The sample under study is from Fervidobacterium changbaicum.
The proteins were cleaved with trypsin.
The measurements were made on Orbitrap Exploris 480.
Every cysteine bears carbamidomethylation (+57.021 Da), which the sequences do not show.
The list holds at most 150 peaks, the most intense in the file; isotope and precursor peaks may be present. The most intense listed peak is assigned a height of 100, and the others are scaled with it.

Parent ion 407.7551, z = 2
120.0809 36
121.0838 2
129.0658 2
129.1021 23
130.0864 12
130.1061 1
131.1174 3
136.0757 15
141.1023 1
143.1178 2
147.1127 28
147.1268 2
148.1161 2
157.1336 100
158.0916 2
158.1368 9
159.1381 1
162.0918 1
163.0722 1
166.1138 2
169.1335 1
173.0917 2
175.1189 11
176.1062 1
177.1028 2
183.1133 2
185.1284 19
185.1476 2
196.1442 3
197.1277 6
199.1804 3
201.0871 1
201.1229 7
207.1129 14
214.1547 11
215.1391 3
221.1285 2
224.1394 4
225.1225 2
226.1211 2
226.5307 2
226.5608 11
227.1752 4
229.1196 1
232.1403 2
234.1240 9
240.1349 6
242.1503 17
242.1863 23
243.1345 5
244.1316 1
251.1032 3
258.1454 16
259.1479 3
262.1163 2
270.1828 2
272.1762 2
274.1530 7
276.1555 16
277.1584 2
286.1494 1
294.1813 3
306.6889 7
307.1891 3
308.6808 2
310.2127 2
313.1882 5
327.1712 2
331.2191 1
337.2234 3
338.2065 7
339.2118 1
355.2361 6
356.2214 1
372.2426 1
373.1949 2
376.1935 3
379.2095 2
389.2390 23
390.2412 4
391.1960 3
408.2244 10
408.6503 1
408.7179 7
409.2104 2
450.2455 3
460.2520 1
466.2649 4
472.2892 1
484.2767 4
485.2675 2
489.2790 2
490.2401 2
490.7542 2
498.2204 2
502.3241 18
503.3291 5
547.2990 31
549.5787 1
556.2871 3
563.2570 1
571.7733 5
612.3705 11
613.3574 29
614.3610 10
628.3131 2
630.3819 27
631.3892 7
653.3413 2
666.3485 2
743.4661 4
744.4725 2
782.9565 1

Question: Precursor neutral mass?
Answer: Result 813.496 Da; calc: (m/z − 1.00728) × 2.

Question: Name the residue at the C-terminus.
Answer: Lysine, written K.

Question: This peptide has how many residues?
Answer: Number of residues: 7.

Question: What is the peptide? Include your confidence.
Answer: ALQILEK (good, 95%); ALQIIEK (speculative, 5%)

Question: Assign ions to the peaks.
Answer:
129.1021	y(1)-H2O
130.0864	y(1)-NH3
130.1061	y(1)-H2O isotope
147.1127	y(1)
148.1161	y(1) isotope
157.1336	a(2)
158.1368	a(2) isotope
159.1381	a(2) 2nd isotope
185.1284	b(2)
199.1804	internal-IL-CO
214.1547	internal-LQ-CO
215.1391	internal-LE-CO
225.1225	internal-LE-H2O
227.1752	internal-IL
242.1503	internal-LQ
243.1345	internal-LE
258.1454	y(2)-H2O
259.1479	y(2)-H2O isotope
276.1555	y(2)
277.1584	y(2) isotope
306.6889	y(5)-H2O++
307.1891	y(5)-H2O++ isotope
313.1882	b(3)
355.2361	internal-LQI
389.2390	y(3)
390.2412	y(3) isotope
484.2767	internal-QILE
502.3241	y(4)
503.3291	y(4) isotope
612.3705	y(5)-H2O
613.3574	y(5)-NH3
614.3610	y(5)-NH3 isotope
630.3819	y(5)
631.3892	y(5) isotope
743.4661	y(6)
744.4725	y(6) isotope

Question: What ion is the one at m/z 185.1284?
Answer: The annotation at m/z 185.1284 is b(2), which stands for the first 2 residues (AL), charge 1+.